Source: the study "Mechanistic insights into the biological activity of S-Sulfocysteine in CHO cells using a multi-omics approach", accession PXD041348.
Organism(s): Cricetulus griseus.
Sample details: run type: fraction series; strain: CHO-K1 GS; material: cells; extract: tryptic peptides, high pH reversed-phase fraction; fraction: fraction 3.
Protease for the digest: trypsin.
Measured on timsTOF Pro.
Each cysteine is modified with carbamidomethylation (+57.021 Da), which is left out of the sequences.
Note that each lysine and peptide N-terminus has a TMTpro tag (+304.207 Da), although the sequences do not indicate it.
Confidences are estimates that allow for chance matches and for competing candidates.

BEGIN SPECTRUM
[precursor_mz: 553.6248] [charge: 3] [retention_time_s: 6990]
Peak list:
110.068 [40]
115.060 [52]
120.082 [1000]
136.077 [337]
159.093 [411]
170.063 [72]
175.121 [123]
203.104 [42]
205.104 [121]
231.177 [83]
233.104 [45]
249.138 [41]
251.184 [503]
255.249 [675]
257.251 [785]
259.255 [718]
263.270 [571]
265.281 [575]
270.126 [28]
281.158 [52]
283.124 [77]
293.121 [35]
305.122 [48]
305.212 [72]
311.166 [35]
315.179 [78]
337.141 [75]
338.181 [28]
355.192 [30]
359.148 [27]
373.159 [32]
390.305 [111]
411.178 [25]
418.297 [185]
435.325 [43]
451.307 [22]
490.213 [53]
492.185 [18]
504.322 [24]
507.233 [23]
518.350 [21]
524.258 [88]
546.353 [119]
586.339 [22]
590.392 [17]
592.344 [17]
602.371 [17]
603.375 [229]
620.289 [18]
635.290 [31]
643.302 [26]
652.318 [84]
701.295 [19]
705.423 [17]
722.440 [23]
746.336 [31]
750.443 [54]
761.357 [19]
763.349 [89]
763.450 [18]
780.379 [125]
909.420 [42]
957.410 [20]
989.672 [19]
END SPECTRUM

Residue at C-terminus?
R, that is, arginine.

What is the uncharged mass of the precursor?
Result 1657.853 Da; calc: (m/z − 1.00728) × 3.

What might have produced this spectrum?
* LQGFEQQWYR: 99%

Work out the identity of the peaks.
120.082 F immonium; 136.077 Y immonium; 159.093 W immonium; 175.121 y(1); 305.212 intact tag; 338.181 y(2); 390.305 a(1); 418.297 b(1); 507.233 y(3)-NH3; 524.258 y(3); 546.353 b(2); 603.375 b(3); 635.290 y(4)-NH3; 652.318 y(4); 750.443 b(4); 763.349 y(5)-NH3; 780.379 y(5); 909.420 y(6)